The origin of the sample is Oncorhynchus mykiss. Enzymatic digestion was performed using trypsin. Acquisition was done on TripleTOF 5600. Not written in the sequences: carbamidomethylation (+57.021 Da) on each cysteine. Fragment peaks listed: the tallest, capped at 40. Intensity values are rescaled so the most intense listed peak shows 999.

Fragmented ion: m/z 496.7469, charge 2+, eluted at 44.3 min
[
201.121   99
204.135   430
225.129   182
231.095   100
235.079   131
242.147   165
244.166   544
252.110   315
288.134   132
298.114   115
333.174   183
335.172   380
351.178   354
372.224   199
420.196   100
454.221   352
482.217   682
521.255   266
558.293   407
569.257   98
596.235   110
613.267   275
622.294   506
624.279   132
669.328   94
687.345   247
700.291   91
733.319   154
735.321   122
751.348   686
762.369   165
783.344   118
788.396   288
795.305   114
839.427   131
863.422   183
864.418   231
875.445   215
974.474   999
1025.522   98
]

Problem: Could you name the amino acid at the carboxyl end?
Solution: Lysine, written K.

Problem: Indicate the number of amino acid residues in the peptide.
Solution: Residues: 8.

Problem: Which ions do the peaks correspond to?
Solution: 204.135 y2, 335.172 y3, 521.255 y4, 622.294 y5, 751.348 y6, 864.418 y7, 242.147 b2, 733.319 y6-H2O, 454.221 b4-H2O

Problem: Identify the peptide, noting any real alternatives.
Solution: {"QLETWMGK": 0.99}

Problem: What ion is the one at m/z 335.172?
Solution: Ion: y3. m/z: 335.172. Corresponds to the last 3 residues (MGK), charge 1+.

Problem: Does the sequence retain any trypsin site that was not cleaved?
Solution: Zero missed sites.